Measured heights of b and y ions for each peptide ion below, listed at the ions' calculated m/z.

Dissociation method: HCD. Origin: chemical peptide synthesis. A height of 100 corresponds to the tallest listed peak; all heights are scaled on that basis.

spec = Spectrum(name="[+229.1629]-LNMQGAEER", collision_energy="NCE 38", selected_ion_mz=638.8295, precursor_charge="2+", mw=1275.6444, ms2=[
    (175.12,100,"y1+"),
    (304.16,76,"y2+"),
    (343.25,30,"b1+"),
    (433.20,4,"y3+"),
    (457.30,28,"b2+"),
    (561.26,13,"y5+"),
    (588.34,23,"b3+"),
    (689.32,7,"y6+"),
    (716.40,21,"b4+"),
    (773.42,30,"b5+"),
    (820.36,11,"y7+"),
    (844.45,33,"b6+"),
    (934.40,38,"y8+"),
    (973.50,37,"b7+"),
    (1102.54,15,"b8+")
])

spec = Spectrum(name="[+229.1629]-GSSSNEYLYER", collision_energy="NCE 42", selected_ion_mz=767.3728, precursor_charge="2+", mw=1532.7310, ms2=[
    (175.12,100,"y1+"),
    (287.19,8,"b1+"),
    (304.16,9,"y2+"),
    (374.22,5,"b2+"),
    (461.26,5,"b3+"),
    (467.22,5,"y3+"),
    (548.29,8,"b4+"),
    (580.31,3,"y4+"),
    (662.33,18,"b5+"),
    (743.37,14,"y5+"),
    (791.37,43,"b6+"),
    (872.41,5,"y6+"),
    (954.44,20,"b7+"),
    (986.46,4,"y7+"),
    (1067.52,7,"b8+"),
    (1073.49,2,"y8+"),
    (1160.52,2,"y9+"),
    (1247.55,2,"y10+")
])

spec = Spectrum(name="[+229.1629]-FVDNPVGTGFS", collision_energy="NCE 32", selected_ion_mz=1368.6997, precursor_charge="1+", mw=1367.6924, ms2=[
    (377.24,24,"b1+"),
    (476.31,15,"b2+"),
    (591.33,100,"b3+"),
    (664.33,11,"y7+"),
    (705.38,73,"b4+"),
    (802.43,33,"b5+"),
    (901.50,35,"b6+"),
    (958.52,22,"b7+"),
    (1059.57,16,"b8+"),
    (1116.59,15,"b9+"),
    (1263.66,12,"b10+")
])

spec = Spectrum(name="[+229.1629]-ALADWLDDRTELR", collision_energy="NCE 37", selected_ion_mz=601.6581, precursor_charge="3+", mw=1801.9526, ms2=[
    (175.12,49,"y1+"),
    (288.20,64,"y2+"),
    (301.21,15,"b1+"),
    (337.70,42,"y5++"),
    (395.21,100,"y6++"),
    (414.29,13,"b2+"),
    (417.25,4,"y3+"),
    (452.73,5,"y7++"),
    (485.33,10,"b3+"),
    (509.27,2,"y8++"),
    (518.29,13,"y4+"),
    (600.36,96,"b4+"),
    (643.34,4,"b9++"),
    (695.34,3,"y11++"),
    (751.88,4,"y12++"),
    (758.39,28,"b11++"),
    (786.43,16,"b5+"),
    (814.93,6,"b12++"),
    (899.52,3,"b6+"),
    (1014.55,16,"b7+")
])